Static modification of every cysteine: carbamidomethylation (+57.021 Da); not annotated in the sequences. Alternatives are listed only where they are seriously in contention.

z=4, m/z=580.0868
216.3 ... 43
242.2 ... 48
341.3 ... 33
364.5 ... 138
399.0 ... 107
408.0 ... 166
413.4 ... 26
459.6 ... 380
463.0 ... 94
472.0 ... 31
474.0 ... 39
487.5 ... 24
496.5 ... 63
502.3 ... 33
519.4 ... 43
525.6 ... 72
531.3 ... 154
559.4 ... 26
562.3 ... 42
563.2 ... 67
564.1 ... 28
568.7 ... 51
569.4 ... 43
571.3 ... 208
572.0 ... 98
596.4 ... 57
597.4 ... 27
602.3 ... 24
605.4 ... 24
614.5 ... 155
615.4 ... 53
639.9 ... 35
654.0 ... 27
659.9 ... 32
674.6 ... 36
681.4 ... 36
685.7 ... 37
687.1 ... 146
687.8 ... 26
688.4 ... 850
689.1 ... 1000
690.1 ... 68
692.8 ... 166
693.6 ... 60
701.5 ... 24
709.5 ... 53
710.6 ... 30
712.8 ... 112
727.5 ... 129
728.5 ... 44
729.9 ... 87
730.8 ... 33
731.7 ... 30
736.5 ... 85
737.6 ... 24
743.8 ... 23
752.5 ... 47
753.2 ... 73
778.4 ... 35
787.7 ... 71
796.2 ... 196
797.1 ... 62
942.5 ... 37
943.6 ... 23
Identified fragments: {"688.4": "y13 2+", "459.6": "y13 3+", "796.2": "y15 2+", "692.8": "y20 3+", "408.0": "b8 2+", "614.5": "b6", "531.3": "y15 3+", "364.5": "b7 2+", "727.5": "b7", "615.4": "b6 isotope", "242.2": "b2", "752.5": "y14 2+", "728.5": "b7 isotope", "942.5": "b9", "639.9": "y12 2+", "341.3": "b3", "943.6": "b9 isotope"}
Possible peptides:
- LQVSSVLSQPLAQAAVKLEHAK: 90%
Modifications: none; Molecular formula: C103H177N29O31; Error: +0.7 ppm; Explained intensity: 43%; Bond coverage: 7 of 21; Source protein: Dolichyl-diphosphooligosaccharide--protein glycosyltransferase subunit 2 (Rpn2, P25235); Location: 290-311; Taxon: Rattus norvegicus; Measured neutral mass: 2316.318 Da

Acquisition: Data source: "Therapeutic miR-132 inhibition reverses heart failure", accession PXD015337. Sample organism: Rattus norvegicus. Sample conditions: material: neonatal rat cardiomyocytes, membrane protein fraction. Cleavage enzyme: trypsin. Acquisition instrument: Orbitrap Fusion Lumos. Fragments were measured at unit resolution, so match them within 0.5 m/z.